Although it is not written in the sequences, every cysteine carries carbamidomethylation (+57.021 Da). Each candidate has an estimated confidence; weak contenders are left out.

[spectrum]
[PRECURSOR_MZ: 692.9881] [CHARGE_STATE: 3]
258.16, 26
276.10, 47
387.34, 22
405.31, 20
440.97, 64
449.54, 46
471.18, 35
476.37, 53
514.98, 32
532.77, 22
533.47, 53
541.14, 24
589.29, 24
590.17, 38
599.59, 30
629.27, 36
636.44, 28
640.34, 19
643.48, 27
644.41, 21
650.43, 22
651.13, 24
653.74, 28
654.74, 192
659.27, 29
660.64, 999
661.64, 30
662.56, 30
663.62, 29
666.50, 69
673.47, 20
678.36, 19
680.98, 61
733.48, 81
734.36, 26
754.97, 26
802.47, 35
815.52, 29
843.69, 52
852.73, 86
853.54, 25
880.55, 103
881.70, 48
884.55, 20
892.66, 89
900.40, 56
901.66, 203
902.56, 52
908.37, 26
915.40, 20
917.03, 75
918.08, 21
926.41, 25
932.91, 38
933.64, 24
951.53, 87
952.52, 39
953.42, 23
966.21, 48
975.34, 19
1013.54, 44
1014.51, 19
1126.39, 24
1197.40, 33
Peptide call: TGRSS(+79.97)ESDLLAFAEKEEK
ID confidence: 45%
Not ruled out: TGRS(+79.97)SESDLLAFAEKEEK (confidence 35%); TGRSSES(+79.97)DLLAFAEKEEK (confidence 10%); T(+79.97)GRSSESDLLAFAEKEEK (confidence 5%)
Measured neutral mass: 2075.942 Da
Annotation for the first candidate: y3 at 405.31, y4 at 533.47, y5 at 662.56, y6 at 733.48, y7 at 880.55, y8 at 951.53, y8++ at 476.37, y13++ at 754.97, b8 at 900.40, b9 at 1013.54, b16++ at 901.66, b17++ at 966.21, y8-H2O at 933.64, b8-H3PO4 at 802.47, b10-H3PO4++ at 514.98, b16-H3PO4++ at 852.73, b16-H2O++ at 892.66, b17-H3PO4++ at 917.03, precursor-H3PO4+++ at 660.64, y6 iso1 at 734.36, y7 iso1 at 881.70, y8 iso1 at 952.52, b9 iso1 at 1014.51

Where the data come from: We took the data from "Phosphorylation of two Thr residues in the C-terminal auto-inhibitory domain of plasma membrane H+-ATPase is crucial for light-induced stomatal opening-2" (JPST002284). Species of origin: Arabidopsis thaliana. Recorded for this sample: material: guard cell protoplasts; extract: phosphopeptide enrichment (HAMMOC titania). The protease used was trypsin. Recorded on LTQ Orbitrap. Fragment masses are of low resolution, good to about 0.5 m/z.